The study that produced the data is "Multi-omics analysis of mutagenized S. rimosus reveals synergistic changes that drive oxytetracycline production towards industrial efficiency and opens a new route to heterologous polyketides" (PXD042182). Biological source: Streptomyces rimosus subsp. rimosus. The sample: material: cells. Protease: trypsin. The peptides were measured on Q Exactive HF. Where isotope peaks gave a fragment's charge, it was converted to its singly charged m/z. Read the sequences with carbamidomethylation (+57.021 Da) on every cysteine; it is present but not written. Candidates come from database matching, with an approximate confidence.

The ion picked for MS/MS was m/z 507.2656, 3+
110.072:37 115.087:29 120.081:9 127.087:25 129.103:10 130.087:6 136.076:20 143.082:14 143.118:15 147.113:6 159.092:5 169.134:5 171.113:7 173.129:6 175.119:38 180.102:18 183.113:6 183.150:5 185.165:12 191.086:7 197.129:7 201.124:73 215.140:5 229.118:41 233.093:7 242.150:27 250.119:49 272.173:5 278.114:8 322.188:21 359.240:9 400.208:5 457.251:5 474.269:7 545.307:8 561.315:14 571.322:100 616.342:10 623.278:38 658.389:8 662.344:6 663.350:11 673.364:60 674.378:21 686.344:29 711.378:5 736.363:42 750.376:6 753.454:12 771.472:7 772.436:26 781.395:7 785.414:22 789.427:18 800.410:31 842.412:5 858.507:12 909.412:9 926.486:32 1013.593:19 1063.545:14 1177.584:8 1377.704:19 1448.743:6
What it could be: {"AASLNHHDLWSLR": 0.99}
Modified residues: none; Formula: C67H102N22O19; Calculated mass: 1518.7692 Da; Precursor mass error: +3.8 ppm; Explained intensity: 20%; Cleavages seen: 8 of 12; From protein: Alcohol dehydrogenase (SRIMR7_13025, A0ABY3YYF3); Organism: Streptomyces rimosus; Observed mass: 1518.775 Da; Residues the ladder does not order: S3-L4, D8-L9, W10-L12
Matched peaks: 175.119 [y1 +R]; 561.315 [y4 +WSL]; 789.427 [y6 +DL]; 926.486 [y7 +H]; 1063.545 [y8 +H]; 1177.584 [y9 +N]; 1377.704 [y11 +SL]; 1448.743 [y12 +A]; 143.082 [b2 +AA]; 115.087 [a2]; 110.072 [immonium H]; 159.092 [immonium W]